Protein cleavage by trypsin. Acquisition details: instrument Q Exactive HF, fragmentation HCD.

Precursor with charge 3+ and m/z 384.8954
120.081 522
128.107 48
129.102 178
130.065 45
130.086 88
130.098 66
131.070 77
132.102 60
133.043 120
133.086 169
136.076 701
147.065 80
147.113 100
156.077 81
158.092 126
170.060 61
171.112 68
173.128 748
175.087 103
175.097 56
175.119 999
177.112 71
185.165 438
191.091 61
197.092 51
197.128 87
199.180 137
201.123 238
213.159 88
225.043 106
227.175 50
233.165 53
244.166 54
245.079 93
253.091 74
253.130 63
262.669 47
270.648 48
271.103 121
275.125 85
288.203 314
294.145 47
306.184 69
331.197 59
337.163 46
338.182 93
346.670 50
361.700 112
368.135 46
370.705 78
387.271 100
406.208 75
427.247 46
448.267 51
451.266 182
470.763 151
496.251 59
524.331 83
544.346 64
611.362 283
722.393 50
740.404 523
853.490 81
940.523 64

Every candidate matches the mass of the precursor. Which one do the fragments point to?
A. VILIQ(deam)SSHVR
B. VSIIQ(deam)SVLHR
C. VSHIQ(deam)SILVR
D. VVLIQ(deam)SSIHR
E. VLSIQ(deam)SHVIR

Option E, VLSIQ(deam)SHVIR.

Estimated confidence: 0.99
Matched peaks: 175.119 = y1 | 740.404 = y6 | 185.165 = a2 | 288.203 = y2 | 611.362 = y5 | 470.763 = y8++ | 158.092 = y1-NH3 | 361.700 = y6-H2O++ | 387.271 = y3 | 213.159 = b2 | 524.331 = y4 | 853.490 = y7 | 370.705 = y6++ | 306.184 = y5++ | 940.523 = y8 | 722.393 = y6-H2O | 262.669 = y4++ | 427.247 = y7++